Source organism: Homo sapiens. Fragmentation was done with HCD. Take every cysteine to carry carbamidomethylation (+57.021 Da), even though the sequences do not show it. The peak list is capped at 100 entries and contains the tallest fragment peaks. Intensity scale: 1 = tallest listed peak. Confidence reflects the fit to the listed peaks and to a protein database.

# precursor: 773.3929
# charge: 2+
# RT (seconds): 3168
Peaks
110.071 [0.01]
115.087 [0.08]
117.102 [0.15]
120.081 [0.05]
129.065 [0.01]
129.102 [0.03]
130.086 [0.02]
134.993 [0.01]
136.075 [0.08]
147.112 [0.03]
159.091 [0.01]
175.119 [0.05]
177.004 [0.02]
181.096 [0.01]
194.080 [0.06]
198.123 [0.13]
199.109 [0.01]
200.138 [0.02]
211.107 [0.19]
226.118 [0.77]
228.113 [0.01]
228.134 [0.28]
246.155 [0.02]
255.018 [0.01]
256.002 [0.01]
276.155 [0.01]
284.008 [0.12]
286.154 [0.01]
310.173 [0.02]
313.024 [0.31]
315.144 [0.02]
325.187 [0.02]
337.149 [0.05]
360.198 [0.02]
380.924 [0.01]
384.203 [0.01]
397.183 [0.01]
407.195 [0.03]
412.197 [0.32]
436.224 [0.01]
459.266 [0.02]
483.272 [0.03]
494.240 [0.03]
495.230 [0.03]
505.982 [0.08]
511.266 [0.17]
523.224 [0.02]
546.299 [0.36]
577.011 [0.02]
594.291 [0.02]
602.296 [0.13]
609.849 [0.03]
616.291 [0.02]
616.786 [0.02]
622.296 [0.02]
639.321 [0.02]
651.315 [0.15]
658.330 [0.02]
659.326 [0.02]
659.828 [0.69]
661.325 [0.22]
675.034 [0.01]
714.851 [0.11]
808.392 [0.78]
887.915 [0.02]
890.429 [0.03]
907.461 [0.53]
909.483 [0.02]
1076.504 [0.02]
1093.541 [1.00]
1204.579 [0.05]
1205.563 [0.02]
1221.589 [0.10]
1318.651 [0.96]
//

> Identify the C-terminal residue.
Arginine (R).

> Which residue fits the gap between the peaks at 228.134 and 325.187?
They sit 97.053 apart, and that matches proline (P) (residue mass 97.053).

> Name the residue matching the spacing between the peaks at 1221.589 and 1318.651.
Taking the difference yields 97.062, in agreement with proline (P), residue mass 97.053.

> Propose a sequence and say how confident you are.
VQPQWVFDSVNAR
Posterior probability: 0.99

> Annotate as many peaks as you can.
| m/z | ion |
|---|---|
| 1093.54 | y9+ |
| 1318.65 | y11+ |
| 808.39 | y7+ |
| 226.12 | internal QP |
| 659.83 | y11++ |
| 907.46 | y8+ |
| 546.30 | y5+ |
| 412.20 | internal PQW |
| 228.13 | b2+ |
| 661.33 | y6+ |
| 211.11 | b2-NH3+ |
| 511.27 | internal PQWV |
| 651.32 | y11-NH3++ |
| 602.30 | y10-H2O++ |
| 198.12 | internal QP-CO |
| 714.85 | y12-H2O++ |
| 1221.59 | y10+ |
| 175.12 | y1+ |
| 1204.58 | y10-NH3+ |
| 120.08 | immonium F |
| 890.43 | y8-NH3+ |
| 360.20 | y3+ |
| 200.14 | a2+ |
| 246.16 | y2+ |
| 639.32 | b5+ |
| 622.30 | b5-NH3+ |
| 658.33 | internal PQWVF |
| 1076.50 | y9-NH3+ |
| 315.14 | internal QW |
| 459.27 | y4+ |
| 325.19 | b3+ |
| 159.09 | immonium W |
| 286.15 | internal WV |

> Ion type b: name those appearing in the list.
b2, b3 and b5.